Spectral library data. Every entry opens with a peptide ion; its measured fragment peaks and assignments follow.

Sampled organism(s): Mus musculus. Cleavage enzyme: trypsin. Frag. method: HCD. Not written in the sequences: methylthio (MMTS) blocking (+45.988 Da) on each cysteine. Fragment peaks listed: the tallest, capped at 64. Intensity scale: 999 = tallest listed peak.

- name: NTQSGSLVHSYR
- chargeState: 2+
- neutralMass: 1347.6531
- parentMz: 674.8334
# Peak m/z;Rel. Int.;Ion
143.0814;42;
147.1127;45;
158.9641;31;
171.0762;89;
175.1189;129;y1
178.2255;60;
188.1029;199;a2
198.0871;95;b2-H2O
216.0978;219;b2
217.0820;47;
230.1134;80;internal-TQ
234.1449;47;
258.1447;45;internal-GSL
275.1715;43;
284.1720;32;
286.1393;55;
309.1193;34;
326.1461;114;b3-H2O
327.1294;37;b3-NH3
327.6697;32;
338.1816;77;y2
344.1566;88;b3
375.2347;137;
382.2166;46;
398.1783;36;
400.2267;34;
425.2144;277;y3
431.1890;36;b4
503.2603;32;y9 2+
515.2588;31;
549.7728;69;
558.2827;152;y10-H2O 2+
558.7780;298;y10-NH3 2+
562.2729;415;y4
567.2889;100;y10 2+
591.2869;41;
591.7884;44;
592.2820;40;
600.7901;70;
608.8065;50;y11-H2O 2+
609.3123;51;y11-H2O 2+ M+1
610.7305;32;
613.7977;60;
617.8114;150;y11 2+
622.8045;60;
625.8286;55;
656.3069;72;
657.3098;95;
661.3417;227;y5
665.7683;37;
665.8290;166;prec-H2O 2+
666.2650;39;
666.3242;241;prec-NH3 2+
774.4260;149;y6
861.4581;153;y7
918.4783;504;y8
924.4520;32;b9
926.3972;42;
987.4991;53;y9-H2O
988.4870;48;y9-NH3
1005.5104;999;y9
1115.5607;41;y10-H2O
1116.5439;103;y10-NH3
1133.5687;389;y10
Match confidence: 0.99

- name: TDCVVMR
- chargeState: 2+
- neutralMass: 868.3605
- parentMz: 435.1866
# Peak m/z;Rel. Int.;Ion
70.0657;473;
72.0814;369;immonium V
74.0606;562;a1
84.0449;194;
84.0813;203;
86.0969;999;
87.0557;99;
88.0397;81;immonium D
100.1125;647;
101.0714;122;
102.0553;96;
110.0715;82;
115.0869;99;
120.0809;188;
122.0094;157;
129.0659;272;
129.1023;240;
130.0499;121;
130.0863;101;
136.0757;243;
141.0657;49;
145.0607;68;
145.0970;147;
147.0763;223;
147.1128;173;
157.0833;47;
158.0921;54;y1-NH3
159.0762;41;
171.0764;522;
173.0557;112;
175.1189;484;y1
183.1490;55;
189.0869;556;a2
199.0708;48;b2-H2O
201.1232;79;
207.3247;271;
217.0818;764;b2
221.0776;114;
229.1178;42;
237.0359;50;
249.0722;68;
251.1024;44;
256.1651;46;
286.1030;57;
288.2028;41;
289.1319;149;y2-NH3
303.3057;73;
306.1600;175;y2
310.1750;46;
348.1398;48;internal-CVV
366.0781;130;b3
369.2604;45;
388.2030;65;y3-NH3
405.2278;512;y3
407.2027;82;
419.1412;43;
455.7307;150;
502.2983;112;
504.2963;386;y4
552.3199;48;
615.3806;61;
653.2933;633;y5
743.4402;205;
768.3174;106;y6
Match confidence: 0.99

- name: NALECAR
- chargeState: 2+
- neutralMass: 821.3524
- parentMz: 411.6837
# Peak m/z;Rel. Int.;Ion
70.0658;228;
72.0814;227;
74.0606;53;
84.0450;78;immonium E-H2O
84.0813;180;
86.0969;999;immonium L/I
87.0558;138;a1
88.0398;256;
101.0713;55;
102.0554;61;immonium E
104.0532;108;
110.0715;72;
112.0871;39;immonium R-NH3
113.0712;77;
115.0503;51;
120.0810;271;
129.1024;272;
130.0863;108;
136.0757;788;
141.0658;182;
147.1128;194;
157.1335;85;
158.0924;677;a2
173.1283;40;
175.1189;316;y1
177.1022;74;
183.1129;159;
186.0873;289;b2
193.0973;69;
195.1125;47;
201.1234;131;
208.1358;87;
208.1484;48;
215.1389;103;
237.1230;59;
240.1342;58;
243.1341;76;
246.1562;58;y2
249.1598;271;
260.1967;76;
265.1182;58;
269.1248;50;
277.1539;43;
282.1448;45;b3-NH3
288.2030;41;
299.1712;93;b3
303.1776;49;
312.1772;63;
359.6534;97;
361.2442;57;
375.2352;135;
382.2080;42;
394.6568;130;
395.1531;265;y3
432.2203;60;
506.1844;82;y4-H2O
513.2775;40;
524.1958;441;y4
545.3051;67;
546.3256;168;
595.3210;98;
637.2795;267;y5
659.4106;74;
718.2996;69;
Match confidence: 0.98

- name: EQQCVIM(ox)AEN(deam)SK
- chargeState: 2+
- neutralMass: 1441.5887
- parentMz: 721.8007
# Peak m/z;Rel. Int.;Ion
147.0765;126;
147.1129;90;y1
187.1441;95;
199.1076;75;
212.1028;106;
215.1390;82;
223.0713;72;
227.1026;93;
234.1448;466;y2
240.0978;590;b2-H2O
241.0819;98;b2-NH3
257.1243;104;internal-QQ
258.1085;243;b2
261.1266;55;internal-IM(ox)
278.0628;73;internal-QC
349.1716;360;y3
351.1298;170;
356.1447;50;
368.1564;712;b3-H2O
377.1306;65;internal-QCV
386.1670;82;b3
437.1782;120;
461.2068;53;internal-IM(ox)AE
463.1489;159;internal-M(ox)AEN(deam)
472.1321;87;
478.2144;141;y4
489.1594;89;
500.1262;76;
517.1533;329;b4-H2O
536.2467;66;
549.2511;310;y5
576.2331;184;
584.2458;140;y10-H2O 2+
588.2273;51;
599.1963;59;
614.8243;999;
616.2219;136;b5-H2O
620.2229;53;
632.2886;157;y6-CH4SO
636.3496;56;
665.3469;73;
675.3027;59;
696.2866;461;y6
729.3049;49;b6-H2O
735.4020;73;
745.3724;254;y7-CH4SO
808.3867;49;
809.3708;665;y7
819.4457;74;
824.2994;62;
844.4412;115;y8-CH4SO
873.5035;72;
908.4396;294;y8
952.3547;60;
993.4376;230;y9-CH4SO
1002.5456;162;
1057.4365;479;y9
1104.4705;95;
1121.4973;129;y10-CH4SO
1131.5911;90;
1168.4716;156;y10-NH3
1185.4948;257;y10
1228.6415;276;
1271.6937;51;
Match confidence: 0.99

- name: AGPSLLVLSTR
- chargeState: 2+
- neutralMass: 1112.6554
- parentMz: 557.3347
# Peak m/z;Rel. Int.;Ion
84.0451;83;
84.0814;82;
86.0971;590;immonium L/I
101.0715;85;a2
102.0553;31;
110.0715;68;
120.0811;399;
127.0869;33;internal-GP-CO
129.0665;34;b2
129.1022;115;
130.0503;35;
130.0864;38;
136.0760;155;
147.0764;76;
147.1130;73;
155.0815;33;internal-GP
157.0974;89;internal-PS-CO
166.0864;65;
167.0818;84;internal-PS-H2O
169.0974;33;
169.1337;85;
173.1287;132;internal-SL-CO
175.1190;139;y1
185.0924;151;internal-PS
185.1288;31;
185.1650;61;internal-LV-CO
197.1291;40;
201.1237;118;internal-SL
202.0825;33;
213.1595;34;internal-LV
215.1031;35;
224.1031;37;internal-GPS-H2O
226.1195;52;b3
242.1137;28;internal-GPS
244.1663;79;
280.1656;114;internal-PSL-H2O
295.1403;110;b4-H2O
298.1766;131;internal-PSL
303.2856;116;
303.3079;191;
311.1721;30;
313.1509;28;b4
349.7349;36;
363.1997;222;y3
380.2291;128;
398.2404;91;a5
408.2247;193;b5-H2O
411.2606;70;internal-PSLL
426.2357;94;b5
435.7738;28;y8-H2O 2+
476.2836;421;y4
484.2985;30;y9-H2O 2+
493.3071;351;y9 2+
510.3304;31;internal-PSLLV
539.3190;86;b6
575.3523;716;y5
688.4360;999;y6
698.4641;78;
714.4343;93;
744.3728;30;
785.4975;35;
801.5204;363;y7
888.5540;362;y8
898.5330;34;
Match confidence: 0.99